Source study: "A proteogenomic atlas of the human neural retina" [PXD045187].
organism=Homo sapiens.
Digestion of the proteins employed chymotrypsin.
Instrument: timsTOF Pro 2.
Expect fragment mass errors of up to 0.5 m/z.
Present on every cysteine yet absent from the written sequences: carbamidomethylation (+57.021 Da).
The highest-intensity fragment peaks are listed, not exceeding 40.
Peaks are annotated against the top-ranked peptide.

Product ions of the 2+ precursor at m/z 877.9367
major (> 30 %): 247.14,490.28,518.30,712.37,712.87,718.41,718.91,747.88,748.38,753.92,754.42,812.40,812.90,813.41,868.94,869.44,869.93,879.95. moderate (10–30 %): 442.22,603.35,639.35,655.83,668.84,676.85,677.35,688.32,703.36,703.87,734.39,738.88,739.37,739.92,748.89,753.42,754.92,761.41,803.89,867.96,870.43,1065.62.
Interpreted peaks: y5 (490.28); b4 (518.30); y6 (603.35); y13++ or b12++ (676.85); b13++ (712.37); b14++ (747.88); b6 (761.41); b15++ (812.40); p-H2O++ (868.94)
Proposed sequence: RVFDKDGNGYISAAEL
Match confidence: 0.99
PTMs: none | Theoretical neutral mass: 1753.8635 Da | Mass error: -2.7 ppm | Bond coverage: 7 of 15 | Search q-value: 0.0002 | Taxon: Homo sapiens | Neutral mass: 1753.859 Da | Residues the ladder does not order: R1-D4, K5-D6, G7-Y10, S12-A13